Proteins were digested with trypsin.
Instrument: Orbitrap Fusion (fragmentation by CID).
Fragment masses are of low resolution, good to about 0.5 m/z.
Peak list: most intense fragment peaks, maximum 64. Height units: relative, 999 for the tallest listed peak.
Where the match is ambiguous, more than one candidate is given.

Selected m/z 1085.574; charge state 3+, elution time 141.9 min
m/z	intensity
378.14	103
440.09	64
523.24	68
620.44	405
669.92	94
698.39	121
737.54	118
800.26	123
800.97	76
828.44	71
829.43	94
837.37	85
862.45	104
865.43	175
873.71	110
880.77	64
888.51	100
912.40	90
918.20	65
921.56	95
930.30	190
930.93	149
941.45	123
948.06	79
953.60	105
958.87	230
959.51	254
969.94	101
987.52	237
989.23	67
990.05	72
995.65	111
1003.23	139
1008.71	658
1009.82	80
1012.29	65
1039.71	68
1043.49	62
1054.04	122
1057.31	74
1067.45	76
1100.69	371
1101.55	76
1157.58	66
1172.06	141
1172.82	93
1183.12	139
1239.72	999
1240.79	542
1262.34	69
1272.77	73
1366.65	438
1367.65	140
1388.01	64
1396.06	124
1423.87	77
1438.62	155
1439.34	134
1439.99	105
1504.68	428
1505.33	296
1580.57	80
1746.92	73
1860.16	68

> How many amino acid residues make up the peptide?
The peptide has 27 residues.

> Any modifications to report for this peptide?
Yes, as follows: a TMT 6/10/11-plex tag on the N-terminus and a TMT 6/10/11-plex tag on K27.

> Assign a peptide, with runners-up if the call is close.
[TMT6plex]-LSTDELVLGDDETEIGVPVENPAAANK[TMT6plex]
Conf.: near certain

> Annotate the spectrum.
620.44	y10^2+
669.92	y11^2+
698.39	y12^2+
800.26	y6 or b13-18^2+
888.51	b6
921.56	b15-18^2+
930.30	b15^2+
958.87	b16^2+
987.52	b7
1008.71	b17^2+
1043.49	y8
1057.31	b18^2+
1100.69	b8
1101.55	b8 13C
1157.58	b9
1239.72	y10
1272.77	b10
1746.92	b14
1860.16	b15